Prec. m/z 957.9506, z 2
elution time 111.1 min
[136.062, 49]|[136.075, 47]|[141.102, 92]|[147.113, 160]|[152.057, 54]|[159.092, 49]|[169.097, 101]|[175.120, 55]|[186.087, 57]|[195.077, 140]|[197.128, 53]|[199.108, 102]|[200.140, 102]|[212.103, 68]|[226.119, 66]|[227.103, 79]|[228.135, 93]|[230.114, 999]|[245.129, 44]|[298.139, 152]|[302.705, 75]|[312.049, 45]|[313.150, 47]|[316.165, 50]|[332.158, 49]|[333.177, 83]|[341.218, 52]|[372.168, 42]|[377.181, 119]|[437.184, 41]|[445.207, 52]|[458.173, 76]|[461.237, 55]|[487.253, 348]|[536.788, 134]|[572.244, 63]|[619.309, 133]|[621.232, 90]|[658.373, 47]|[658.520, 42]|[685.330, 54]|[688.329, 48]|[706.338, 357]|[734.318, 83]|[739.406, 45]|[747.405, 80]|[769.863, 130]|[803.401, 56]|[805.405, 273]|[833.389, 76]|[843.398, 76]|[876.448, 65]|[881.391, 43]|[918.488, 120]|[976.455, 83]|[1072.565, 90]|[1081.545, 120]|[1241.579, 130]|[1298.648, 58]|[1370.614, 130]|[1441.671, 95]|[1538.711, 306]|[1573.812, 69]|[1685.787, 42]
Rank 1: TQFPAEC(cam)YIVSGTQADK
Confidence: near certain
Modifications: carbamidomethylation on C7 | Formula: C83H127N21O29S | Calculated monoisotopic mass: 1913.8829 Da | Bond coverage: 13 of 16 | Protein: Glutamate-rich WD repeat-containing protein 1 (grwd-1, Q9N393) | Observed mass: 1913.887 Da
Explained peaks:
[136.062, 49] (unknown)|[136.075, 47] (imm Y)|[141.102, 92] (PA-CO internal)|[147.113, 160] (y(1))|[152.057, 54] (unknown)|[159.092, 49] (unknown)|[169.097, 101] (PA internal)|[175.120, 55] (unknown)|[186.087, 57] (unknown)|[195.077, 140] (unknown)|[197.128, 53] (unknown)|[199.108, 102] (unknown)|[200.140, 102] (unknown)|[212.103, 68] (b(2)-H2O)|[226.119, 66] (unknown)|[227.103, 79] (unknown)|[228.135, 93] (unknown)|[230.114, 999] (b(2))|[245.129, 44] (FP internal)|[298.139, 152] (PAE internal)|[302.705, 75] (unknown)|[312.049, 45] (unknown)|[313.150, 47] (unknown)|[316.165, 50] (FPA internal)|[332.158, 49] (unknown)|[333.177, 83] (y(3))|[341.218, 52] (unknown)|[372.168, 42] (unknown)|[377.181, 119] (b(3))|[437.184, 41] (C(cam)YI internal)|[445.207, 52] (FPAE internal)|[458.173, 76] (PAEC(cam) internal)|[461.237, 55] (y(4))|[487.253, 348] (unknown)|[536.788, 134] (unknown)|[572.244, 63] (unknown)|[619.309, 133] (y(6))|[621.232, 90] (PAEC(cam)Y internal)|[658.373, 47] (unknown)|[658.520, 42] (unknown)|[685.330, 54] (unknown)|[688.329, 48] (y(7)-H2O)|[706.338, 357] (y(7))|[734.318, 83] (PAEC(cam)YI internal)|[739.406, 45] (unknown)|[747.405, 80] (unknown)|[769.863, 130] (y(14)++)|[803.401, 56] (unknown)|[805.405, 273] (y(8))|[833.389, 76] (unknown)|[843.398, 76] (y(15)++)|[876.448, 65] (unknown)|[881.391, 43] (unknown)|[918.488, 120] (y(9))|[976.455, 83] (unknown)|[1072.565, 90] (unknown)|[1081.545, 120] (y(10))|[1241.579, 130] (y(11))|[1298.648, 58] (unknown)|[1370.614, 130] (y(12))|[1441.671, 95] (y(13))|[1538.711, 306] (y(14))|[1573.812, 69] (unknown)|[1685.787, 42] (y(15))

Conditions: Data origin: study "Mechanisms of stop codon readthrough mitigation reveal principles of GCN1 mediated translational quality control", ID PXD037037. Species listed for the study: Caenorhabditis elegans and Homo sapiens. Digestion: trypsin. Mass spectrometer: Q Exactive HF. Fragmentation method: HCD.